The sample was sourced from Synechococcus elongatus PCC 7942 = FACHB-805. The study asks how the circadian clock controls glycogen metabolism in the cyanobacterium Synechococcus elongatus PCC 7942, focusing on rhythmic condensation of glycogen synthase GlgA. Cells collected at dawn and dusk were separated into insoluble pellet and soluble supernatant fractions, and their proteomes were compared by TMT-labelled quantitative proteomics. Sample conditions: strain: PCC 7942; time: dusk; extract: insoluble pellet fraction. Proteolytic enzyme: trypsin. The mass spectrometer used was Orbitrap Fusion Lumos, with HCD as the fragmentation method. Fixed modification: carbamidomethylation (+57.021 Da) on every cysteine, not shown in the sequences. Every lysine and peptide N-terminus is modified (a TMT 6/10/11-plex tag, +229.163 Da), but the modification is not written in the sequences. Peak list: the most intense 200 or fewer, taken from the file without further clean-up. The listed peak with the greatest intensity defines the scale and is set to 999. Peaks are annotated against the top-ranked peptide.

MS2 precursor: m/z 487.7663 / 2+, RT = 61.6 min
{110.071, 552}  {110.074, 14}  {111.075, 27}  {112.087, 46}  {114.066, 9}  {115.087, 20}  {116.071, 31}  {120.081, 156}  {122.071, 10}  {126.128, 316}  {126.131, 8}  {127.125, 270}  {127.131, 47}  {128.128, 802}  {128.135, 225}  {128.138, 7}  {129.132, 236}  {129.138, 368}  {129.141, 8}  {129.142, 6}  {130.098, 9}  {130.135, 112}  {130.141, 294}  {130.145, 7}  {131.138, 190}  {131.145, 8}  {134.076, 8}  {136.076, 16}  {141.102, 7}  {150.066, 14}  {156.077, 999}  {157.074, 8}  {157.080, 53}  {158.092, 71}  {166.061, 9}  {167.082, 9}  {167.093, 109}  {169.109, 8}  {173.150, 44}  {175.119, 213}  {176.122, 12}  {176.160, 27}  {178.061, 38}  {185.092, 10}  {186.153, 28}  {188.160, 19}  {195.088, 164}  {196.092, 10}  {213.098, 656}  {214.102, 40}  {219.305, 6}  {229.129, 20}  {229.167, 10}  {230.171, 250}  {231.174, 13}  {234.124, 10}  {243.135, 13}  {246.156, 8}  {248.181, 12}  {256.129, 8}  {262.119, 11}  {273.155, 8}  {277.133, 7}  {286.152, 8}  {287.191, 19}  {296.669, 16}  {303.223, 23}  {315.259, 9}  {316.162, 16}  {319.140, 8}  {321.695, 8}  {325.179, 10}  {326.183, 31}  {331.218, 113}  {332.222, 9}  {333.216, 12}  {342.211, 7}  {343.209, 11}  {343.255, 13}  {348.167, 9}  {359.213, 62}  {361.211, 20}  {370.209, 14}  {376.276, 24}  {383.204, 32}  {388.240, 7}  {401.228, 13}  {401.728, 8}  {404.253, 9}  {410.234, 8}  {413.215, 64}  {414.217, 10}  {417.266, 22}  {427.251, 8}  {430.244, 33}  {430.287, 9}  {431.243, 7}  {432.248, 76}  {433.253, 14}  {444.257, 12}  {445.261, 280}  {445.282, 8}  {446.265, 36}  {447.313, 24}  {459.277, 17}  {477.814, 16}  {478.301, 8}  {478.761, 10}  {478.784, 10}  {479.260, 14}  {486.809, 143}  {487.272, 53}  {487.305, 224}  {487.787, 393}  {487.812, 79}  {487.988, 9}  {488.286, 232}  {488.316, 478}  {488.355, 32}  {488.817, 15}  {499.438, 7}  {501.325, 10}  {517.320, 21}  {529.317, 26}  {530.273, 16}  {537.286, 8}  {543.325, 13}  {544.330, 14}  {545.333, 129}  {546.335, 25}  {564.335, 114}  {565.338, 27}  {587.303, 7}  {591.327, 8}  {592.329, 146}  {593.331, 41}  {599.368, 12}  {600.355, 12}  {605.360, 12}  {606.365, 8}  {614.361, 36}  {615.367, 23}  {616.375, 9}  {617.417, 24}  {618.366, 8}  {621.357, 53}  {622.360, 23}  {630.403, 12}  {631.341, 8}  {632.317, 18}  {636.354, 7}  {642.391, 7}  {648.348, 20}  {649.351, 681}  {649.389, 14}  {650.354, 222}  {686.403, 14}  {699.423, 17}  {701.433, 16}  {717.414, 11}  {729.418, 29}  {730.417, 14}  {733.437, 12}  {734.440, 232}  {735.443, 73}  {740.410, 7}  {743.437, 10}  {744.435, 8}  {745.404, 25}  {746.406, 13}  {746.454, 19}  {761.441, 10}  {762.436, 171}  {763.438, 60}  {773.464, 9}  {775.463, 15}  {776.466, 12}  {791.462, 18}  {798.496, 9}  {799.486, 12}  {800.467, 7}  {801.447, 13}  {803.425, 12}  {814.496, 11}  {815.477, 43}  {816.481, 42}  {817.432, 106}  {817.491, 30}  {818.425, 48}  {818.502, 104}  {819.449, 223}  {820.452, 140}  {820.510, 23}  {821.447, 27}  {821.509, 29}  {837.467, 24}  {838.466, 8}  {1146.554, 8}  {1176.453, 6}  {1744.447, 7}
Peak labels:
156.077  y1
213.098  y2
326.183  y3
383.204  y4
530.273  y5
331.218  b1
445.261  b2
592.329  b3
649.351  b4
762.436  b5
819.449  b6
195.088  y2-H2O
427.251  b2-H2O
631.341  b4-H2O
745.404  b5-NH3
801.447  b6-H2O
303.223  a1
417.266  a2
564.335  a3
621.357  a4
734.440  a5
791.462  a6
478.761  parent-H2O++
234.124  internal NF-CO
262.119  internal NF
319.140  internal NFG
110.071  imm. H
120.081  imm. F
230.171  cleaved tag
126.128  reporter
126.131  reporter
127.125  reporter
127.131  reporter
128.128  reporter
128.135  reporter
128.138  reporter
129.132  reporter
129.138  reporter
129.141  reporter
129.142  reporter
130.135  reporter
130.141  reporter
130.145  reporter
131.138  reporter
131.145  reporter
111.075  imm. H isotope
157.080  y1 isotope
196.092  y2-H2O isotope
214.102  y2 isotope
231.174  cleaved tag isotope
332.222  b1 isotope
446.265  b2 isotope
565.338  a3 isotope
593.331  b3 isotope
622.360  a4 isotope
650.354  b4 isotope
735.443  a5 isotope
746.406  b5-NH3 isotope
763.438  b5 isotope
820.452  b6 isotope
821.447  b6 2nd isotope
Top candidate: TNFGIGH (confidence 0.99)
PTMs: only the fixed ones | Elemental formula: C41[13C]4H68N11[15N]O12 | Theoretical neutral mass: 973.5184 Da | Error: -0.4 ppm | Intensity explained: 67% | Backbone bonds with an ion: 6 of 6 | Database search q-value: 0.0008 | Protein match: Photosystem I P700 chlorophyll a apoprotein A2 (psaB, Q31LJ1) | Peptide ends: one end was not made by the enzyme | Stretches of unproven order: none